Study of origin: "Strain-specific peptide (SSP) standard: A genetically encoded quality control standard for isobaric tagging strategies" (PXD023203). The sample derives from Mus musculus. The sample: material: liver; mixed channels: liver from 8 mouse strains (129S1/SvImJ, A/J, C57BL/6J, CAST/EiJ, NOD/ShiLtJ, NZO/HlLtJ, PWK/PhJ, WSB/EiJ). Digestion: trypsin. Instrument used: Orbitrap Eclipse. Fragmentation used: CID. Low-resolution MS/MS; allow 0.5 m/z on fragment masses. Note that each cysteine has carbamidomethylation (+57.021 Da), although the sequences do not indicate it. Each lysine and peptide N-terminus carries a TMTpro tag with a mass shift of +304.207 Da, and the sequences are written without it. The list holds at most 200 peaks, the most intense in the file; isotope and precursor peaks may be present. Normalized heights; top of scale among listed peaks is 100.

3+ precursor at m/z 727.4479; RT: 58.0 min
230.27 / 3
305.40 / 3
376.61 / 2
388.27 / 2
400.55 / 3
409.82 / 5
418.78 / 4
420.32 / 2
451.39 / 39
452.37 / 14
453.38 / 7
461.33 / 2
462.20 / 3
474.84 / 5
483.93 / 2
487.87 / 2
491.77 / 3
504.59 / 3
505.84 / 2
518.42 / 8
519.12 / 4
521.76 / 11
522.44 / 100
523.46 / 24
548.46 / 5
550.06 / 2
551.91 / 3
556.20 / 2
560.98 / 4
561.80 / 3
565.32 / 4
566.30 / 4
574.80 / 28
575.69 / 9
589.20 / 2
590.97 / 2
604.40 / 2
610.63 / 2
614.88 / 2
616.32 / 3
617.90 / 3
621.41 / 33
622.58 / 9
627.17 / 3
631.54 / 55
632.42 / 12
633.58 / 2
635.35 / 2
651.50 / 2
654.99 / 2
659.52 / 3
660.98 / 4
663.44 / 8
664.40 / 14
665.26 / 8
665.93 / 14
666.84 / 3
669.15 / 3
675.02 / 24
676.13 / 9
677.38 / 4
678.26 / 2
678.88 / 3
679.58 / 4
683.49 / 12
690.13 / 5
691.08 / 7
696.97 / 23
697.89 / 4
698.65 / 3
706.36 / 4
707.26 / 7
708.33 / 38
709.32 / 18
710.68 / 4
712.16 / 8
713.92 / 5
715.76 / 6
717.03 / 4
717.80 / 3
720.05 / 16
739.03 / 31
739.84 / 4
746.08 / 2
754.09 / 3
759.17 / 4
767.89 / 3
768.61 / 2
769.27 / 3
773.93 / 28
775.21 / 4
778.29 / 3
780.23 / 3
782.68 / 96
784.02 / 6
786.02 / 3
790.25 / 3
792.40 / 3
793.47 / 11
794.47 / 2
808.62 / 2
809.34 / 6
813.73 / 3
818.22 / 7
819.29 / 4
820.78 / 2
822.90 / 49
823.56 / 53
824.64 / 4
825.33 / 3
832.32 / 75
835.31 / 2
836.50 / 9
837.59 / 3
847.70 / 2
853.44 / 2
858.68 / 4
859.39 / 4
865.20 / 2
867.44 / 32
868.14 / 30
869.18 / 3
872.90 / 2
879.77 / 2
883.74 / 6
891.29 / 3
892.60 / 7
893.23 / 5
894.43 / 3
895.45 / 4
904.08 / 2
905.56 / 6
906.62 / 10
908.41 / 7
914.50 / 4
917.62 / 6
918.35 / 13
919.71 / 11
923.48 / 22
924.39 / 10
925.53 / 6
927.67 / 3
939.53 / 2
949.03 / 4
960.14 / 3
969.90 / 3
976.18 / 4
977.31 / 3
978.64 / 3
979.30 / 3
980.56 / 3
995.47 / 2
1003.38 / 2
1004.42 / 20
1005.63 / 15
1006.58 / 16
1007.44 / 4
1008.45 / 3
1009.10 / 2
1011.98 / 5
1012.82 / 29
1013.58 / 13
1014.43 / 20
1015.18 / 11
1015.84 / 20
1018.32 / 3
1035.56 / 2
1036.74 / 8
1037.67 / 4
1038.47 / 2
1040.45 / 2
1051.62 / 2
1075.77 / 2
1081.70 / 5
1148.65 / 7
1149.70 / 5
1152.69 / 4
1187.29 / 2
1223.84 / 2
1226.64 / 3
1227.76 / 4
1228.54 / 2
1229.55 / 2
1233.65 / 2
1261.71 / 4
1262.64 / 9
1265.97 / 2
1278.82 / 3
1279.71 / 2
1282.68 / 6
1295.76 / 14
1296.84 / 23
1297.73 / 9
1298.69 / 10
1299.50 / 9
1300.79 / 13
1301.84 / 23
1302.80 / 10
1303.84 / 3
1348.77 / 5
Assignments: no ion series assigned
Hits: not identified